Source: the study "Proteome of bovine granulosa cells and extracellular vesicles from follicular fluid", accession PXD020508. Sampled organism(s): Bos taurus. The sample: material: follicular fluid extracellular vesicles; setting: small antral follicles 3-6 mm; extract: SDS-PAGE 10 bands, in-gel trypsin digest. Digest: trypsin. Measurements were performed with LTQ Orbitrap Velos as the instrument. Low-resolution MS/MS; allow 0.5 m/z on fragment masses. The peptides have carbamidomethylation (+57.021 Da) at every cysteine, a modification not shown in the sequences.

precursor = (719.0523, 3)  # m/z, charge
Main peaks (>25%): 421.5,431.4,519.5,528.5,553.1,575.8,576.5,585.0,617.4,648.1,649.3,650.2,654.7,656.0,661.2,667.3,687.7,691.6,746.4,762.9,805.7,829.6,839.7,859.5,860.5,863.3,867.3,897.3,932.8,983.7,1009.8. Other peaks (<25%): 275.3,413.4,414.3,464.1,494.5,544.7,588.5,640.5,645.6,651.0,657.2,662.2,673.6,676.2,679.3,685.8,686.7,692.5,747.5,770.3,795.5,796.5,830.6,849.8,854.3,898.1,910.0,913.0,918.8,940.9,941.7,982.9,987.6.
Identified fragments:
  431.4 y4
  617.4 y6 +AD
  746.4 y7 +E
  859.5 y8 +I
  987.6 y9 +K
  494.5 y9^2
  1009.8 y18^2
  275.3 b2 +HH
  421.5 b7^2
  585.0 b10^2 +ITL
  649.3 b11^2 +K
  770.3 b13^2 +IE
  413.4 b3-18 or y4-18
  414.3 y4-17 or b3-17
  528.5 b9^2 or b4
  805.7 b14^2 or y15-18^2
  863.3 y16^2 or b15^2
  747.5 y7 isotope
  860.5 y8 isotope
Peptide: HHRPGQQITLKIEADQGAR (0.99)
Mods: none
Matched intensity: 38%
Cleavages seen: 8 of 18
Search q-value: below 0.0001
From protein: Complement C3 (C3, Q2UVX4)
Species: Bos taurus
Neutral mass: 2154.135 Da
Residues the ladder does not order: R3-Q7, I8-L10, A14-D15, Q16-R19